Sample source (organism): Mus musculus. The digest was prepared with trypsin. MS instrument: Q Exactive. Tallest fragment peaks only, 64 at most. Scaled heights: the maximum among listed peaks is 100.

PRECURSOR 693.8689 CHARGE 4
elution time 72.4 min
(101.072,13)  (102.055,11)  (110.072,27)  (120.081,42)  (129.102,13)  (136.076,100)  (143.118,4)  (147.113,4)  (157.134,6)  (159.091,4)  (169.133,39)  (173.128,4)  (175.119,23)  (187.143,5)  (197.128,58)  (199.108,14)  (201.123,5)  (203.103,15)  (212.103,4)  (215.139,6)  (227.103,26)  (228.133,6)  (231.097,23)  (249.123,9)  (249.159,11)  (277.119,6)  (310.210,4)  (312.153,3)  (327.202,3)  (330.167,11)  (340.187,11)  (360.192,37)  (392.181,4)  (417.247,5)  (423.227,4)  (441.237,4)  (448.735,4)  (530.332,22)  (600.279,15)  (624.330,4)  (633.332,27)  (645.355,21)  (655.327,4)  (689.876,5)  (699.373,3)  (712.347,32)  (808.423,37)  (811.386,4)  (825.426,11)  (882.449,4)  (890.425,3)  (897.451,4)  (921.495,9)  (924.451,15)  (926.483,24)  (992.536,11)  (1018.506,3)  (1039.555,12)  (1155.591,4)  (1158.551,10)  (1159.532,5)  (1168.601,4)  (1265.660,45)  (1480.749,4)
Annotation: {"y1": 175.119, "y6": 655.327, "y7": 712.347, "y8": 825.426, "y9": 926.483, "y10": 1039.555, "y11": 1168.601, "y12": 1265.660, "y12^2": 633.332, "y13^2": 689.876, "b2": 231.097, "b3": 330.167, "y12-18^2": 624.330, "b3-18": 312.153, "b9-17": 1018.506, "a2": 203.103, "internal-PV-28": 169.133, "internal-TI-28": 187.143, "internal-PV": 197.128, "internal-PE-28": 199.108, "internal-TI": 215.139, "internal-PE": 227.103, "internal-LN": 228.133, "internal-IPV": 310.210, "internal-VLN": 327.202, "internal-LPE": 340.187, "internal-PVY": 360.192, "internal-PEIT": 441.237, "internal-PVYLPE": 699.373, "imm(Q)": 101.072, "imm(E)": 102.055, "imm(H)": 110.072, "imm(Y)": 136.076}
Proposed sequence: TEVLNYTTIPVYLPEITIGAHQGSR
Assignment confidence: very likely, 90%
Chemical formula: C125H198N32O39; Mass error: -1.0 ppm; Intensity explained: 67%; Protein's organism: Mus musculus; Order not shown by the fragments: T1-E2, L4-Y12, A20-S24